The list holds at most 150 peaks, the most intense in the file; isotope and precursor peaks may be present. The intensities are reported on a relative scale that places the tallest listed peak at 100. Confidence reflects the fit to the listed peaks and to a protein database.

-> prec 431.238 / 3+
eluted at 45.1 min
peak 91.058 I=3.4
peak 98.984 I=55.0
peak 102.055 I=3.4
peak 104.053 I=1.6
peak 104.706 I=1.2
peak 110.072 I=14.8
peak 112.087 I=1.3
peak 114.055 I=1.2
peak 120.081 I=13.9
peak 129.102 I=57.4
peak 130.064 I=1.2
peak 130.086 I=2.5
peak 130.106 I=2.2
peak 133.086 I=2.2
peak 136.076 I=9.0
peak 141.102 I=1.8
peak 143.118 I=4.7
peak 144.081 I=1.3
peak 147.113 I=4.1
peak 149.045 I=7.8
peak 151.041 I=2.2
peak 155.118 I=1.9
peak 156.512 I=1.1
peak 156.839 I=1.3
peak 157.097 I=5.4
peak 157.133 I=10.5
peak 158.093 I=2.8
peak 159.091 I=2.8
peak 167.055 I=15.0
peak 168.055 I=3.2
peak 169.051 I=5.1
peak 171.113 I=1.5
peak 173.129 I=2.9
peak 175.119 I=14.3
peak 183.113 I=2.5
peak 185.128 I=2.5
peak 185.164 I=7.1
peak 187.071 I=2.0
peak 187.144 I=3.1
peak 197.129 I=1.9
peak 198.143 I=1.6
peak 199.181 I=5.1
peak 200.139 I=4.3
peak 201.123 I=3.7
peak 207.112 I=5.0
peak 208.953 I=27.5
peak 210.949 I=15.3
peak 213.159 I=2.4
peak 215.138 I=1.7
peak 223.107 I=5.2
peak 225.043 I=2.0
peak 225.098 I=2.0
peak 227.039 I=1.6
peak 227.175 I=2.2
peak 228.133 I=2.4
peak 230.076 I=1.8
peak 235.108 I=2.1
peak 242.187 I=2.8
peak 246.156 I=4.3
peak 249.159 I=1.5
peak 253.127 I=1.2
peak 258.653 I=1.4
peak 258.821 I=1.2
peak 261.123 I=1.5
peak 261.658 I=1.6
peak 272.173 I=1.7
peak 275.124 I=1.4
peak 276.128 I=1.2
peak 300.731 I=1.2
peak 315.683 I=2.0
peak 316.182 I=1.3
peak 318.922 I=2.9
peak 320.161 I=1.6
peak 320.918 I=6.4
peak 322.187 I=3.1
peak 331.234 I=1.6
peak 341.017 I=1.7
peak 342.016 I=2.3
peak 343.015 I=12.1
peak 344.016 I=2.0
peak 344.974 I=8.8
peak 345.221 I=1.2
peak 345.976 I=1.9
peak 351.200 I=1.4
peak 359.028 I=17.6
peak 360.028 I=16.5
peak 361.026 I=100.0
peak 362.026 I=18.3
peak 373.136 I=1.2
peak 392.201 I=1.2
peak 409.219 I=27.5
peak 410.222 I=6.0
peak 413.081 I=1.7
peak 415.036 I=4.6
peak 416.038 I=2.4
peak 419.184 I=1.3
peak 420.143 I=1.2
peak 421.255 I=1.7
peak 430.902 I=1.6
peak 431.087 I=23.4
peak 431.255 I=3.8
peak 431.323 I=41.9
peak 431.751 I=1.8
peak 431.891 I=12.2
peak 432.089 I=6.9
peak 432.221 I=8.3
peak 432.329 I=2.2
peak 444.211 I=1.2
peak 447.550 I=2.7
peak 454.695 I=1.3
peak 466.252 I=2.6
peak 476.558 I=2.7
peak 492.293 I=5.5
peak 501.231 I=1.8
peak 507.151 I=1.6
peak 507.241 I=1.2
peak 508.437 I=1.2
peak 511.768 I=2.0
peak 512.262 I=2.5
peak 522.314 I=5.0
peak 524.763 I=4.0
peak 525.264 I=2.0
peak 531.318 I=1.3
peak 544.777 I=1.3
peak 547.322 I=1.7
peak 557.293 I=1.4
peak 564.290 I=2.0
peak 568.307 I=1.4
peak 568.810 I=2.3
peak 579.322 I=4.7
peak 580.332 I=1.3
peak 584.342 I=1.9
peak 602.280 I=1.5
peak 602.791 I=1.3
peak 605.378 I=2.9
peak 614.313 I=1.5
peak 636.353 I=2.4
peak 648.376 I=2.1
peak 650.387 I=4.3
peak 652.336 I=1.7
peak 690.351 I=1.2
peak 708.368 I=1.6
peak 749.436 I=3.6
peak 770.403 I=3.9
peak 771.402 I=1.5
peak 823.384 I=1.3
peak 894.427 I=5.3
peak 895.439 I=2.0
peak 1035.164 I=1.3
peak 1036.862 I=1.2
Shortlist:
1) GVLKADEGISFR (prob. 0.98)
Mods: none
Bonds covered: 10 of 11
Protein: Peroxiredoxin-1 (PRDX1, Q06830)
Residues: 117-128
Organism: Homo sapiens
Observed mass: 1290.692 Da
Termini: one end was not made by the enzyme
Stretches of unproven order: G1-V2
Marked peaks: 102.055 imm. E, 112.087 imm. R-NH3, 120.081 imm. F, 129.102 a2, 130.106 a2 13C, 157.097 b2, 158.093 y1-NH3, 175.119 y1, 242.187 a3, 261.658 y4²⁺, 322.187 y2, 373.136 internal ADEG, 409.219 y3, 410.222 y3 13C, 444.211 internal KADE, 511.768 y9²⁺, 568.307 y10²⁺, 579.322 y5, 584.342 b6, 690.351 y6-H2O, 708.368 y6, 770.403 b8, 771.402 b8 13C, 823.384 y7, 894.427 y8, 895.439 y8 13C

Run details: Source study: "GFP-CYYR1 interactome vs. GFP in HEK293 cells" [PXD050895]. Origin (species): Homo sapiens. Recorded for this sample: strain: HEK293; material: cell lysate; extract: GFP-Trap affinity pull-down. Peptides were generated by digestion with trypsin. Instrument: Q Exactive HF-X, HCD.